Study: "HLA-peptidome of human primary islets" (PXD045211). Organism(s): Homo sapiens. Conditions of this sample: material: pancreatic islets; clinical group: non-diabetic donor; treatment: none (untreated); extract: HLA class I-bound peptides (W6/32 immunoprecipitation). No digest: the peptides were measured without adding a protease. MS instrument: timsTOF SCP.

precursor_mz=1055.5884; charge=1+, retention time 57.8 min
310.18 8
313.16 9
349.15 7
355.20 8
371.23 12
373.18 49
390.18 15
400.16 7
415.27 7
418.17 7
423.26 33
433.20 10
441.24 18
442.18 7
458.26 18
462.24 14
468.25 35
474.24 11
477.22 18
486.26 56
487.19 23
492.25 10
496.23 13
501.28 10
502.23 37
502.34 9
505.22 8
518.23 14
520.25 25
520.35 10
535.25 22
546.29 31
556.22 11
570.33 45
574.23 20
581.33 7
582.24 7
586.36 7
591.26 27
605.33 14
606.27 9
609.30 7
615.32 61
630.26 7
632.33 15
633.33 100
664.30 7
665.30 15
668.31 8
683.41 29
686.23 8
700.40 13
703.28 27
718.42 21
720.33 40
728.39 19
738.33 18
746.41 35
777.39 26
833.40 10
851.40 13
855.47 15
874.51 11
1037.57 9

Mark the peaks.
310.18  y(2)+
423.26  y(3)+
570.33  y(4)+
683.41  y(5)+
855.47  y(7)+
373.18  b(4)+
486.26  b(5)+
633.33  b(6)+
746.41  b(7)+
874.51  b(8)+
468.25  b(5)-H2O+
615.32  b(6)-H2O+
728.39  b(7)-H2O+
458.26  a(5)+
605.33  a(6)+
718.42  a(7)+
1037.57  prec-H2O+
433.20  int. GDIF
502.34  int. IFLK

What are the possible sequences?
SIGDIFLKY
Match probability: 0.99
Other contenders: none

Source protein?
Protein ECT2 (ECT2, Q9H8V3), residues 531 to 539.

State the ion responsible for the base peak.
m/z 633.33 is identified as b(6)+, representing the first 6 residues (SIGDIF), charge 1+.

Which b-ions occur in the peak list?
b4, b5, b6, b7 and b8.

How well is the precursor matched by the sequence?
By calculation the m/z is 1055.5772, which means an error of +10.6 ppm.